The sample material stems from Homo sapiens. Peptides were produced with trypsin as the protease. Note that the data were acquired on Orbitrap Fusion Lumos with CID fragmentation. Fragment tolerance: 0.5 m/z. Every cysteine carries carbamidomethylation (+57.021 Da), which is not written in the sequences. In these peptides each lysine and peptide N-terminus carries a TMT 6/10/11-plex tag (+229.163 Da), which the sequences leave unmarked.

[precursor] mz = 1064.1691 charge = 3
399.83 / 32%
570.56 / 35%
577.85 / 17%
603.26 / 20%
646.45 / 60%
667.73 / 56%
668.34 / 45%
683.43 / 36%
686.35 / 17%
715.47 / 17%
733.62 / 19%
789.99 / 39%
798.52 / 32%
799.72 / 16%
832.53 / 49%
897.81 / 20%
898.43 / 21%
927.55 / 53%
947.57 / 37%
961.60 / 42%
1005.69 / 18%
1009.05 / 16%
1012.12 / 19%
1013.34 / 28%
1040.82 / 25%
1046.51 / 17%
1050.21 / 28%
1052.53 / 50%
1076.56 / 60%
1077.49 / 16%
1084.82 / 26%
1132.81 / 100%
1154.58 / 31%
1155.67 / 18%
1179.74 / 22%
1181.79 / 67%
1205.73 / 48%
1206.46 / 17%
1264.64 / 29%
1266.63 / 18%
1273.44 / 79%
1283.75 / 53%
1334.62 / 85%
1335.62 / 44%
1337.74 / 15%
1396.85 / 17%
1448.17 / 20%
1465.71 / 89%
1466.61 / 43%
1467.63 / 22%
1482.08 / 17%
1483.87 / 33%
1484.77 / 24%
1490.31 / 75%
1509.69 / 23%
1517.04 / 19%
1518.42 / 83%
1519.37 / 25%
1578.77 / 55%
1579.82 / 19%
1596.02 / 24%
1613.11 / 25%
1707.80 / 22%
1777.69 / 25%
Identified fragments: y3 +KGH 570.56 | y4 +L 683.43 | y5 +D 798.52 | y5^2 399.83 | y6 +E 927.55 | y7 +L 1040.82 | y8 +N 1154.58 | y8^2 577.85 | y9 +E 1283.75 | y10 +I 1396.85 | y11 +S 1483.87 | y20^2 1273.44 | b4 646.45 | b6 +GE 832.53 | b7 +E 961.60 | b8 +D 1076.56 | b9 +E 1205.73 | b10 +E 1334.62 | b11 +M 1465.71 | b12 +I 1578.77 | b12^2 789.99 | b13 +E 1707.80 | b14^2 +S 897.81 | b18^2 1132.81 | b23^2 1518.42 | b11^2 or y11-18^2 733.62 | b8+i 1077.49 | y8+i 1155.67 | b10+i 1335.62 | b11+i 1466.61 | y11+i 1484.77 | b12+i 1579.82
Peptide call: ATEDGEEDEEMIESIENLEDLKGH (near certain, 99%)
PTMs: only the fixed ones; Chemical formula: C127[13C]8H214N30[15N]2O54S; Calculated mass: 3189.4913 Da; Error: -1.8 ppm; Intensity explained: 61%; Cleavage: one end was not made by the enzyme; Residues whose order the peaks leave open: A1-D4, G5-E6, K22-G23